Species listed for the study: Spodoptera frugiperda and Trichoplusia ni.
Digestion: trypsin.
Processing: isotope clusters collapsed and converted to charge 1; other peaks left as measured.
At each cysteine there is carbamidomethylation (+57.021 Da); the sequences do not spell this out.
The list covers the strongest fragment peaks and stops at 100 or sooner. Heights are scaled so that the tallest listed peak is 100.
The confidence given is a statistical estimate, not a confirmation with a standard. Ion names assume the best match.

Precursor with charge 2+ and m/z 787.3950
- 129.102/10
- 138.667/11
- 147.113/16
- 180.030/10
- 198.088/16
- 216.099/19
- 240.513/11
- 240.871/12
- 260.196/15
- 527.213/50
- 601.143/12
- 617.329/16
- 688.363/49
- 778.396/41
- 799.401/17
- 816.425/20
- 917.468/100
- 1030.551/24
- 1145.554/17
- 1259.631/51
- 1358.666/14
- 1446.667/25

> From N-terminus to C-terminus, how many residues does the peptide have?
14 amino acid residues.

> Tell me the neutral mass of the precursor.
1572.775 Da [(m/z − 1.00728) × 2].

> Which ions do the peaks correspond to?
147.113 is y1, 260.196 is y2, 617.329 is y5, 688.363 is y6, 816.425 is y7, 917.468 is y8, 1030.551 is y9, 1259.631 is y11, 1358.666 is y12, 216.099 is b2, 129.102 is y1-H2O, 799.401 is y7-NH3, 198.088 is b2-H2O, 527.213 is b5-NH3, 778.396 is precursor-H2O^2+

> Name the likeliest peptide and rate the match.
QSVNDLTQANNELK, 99%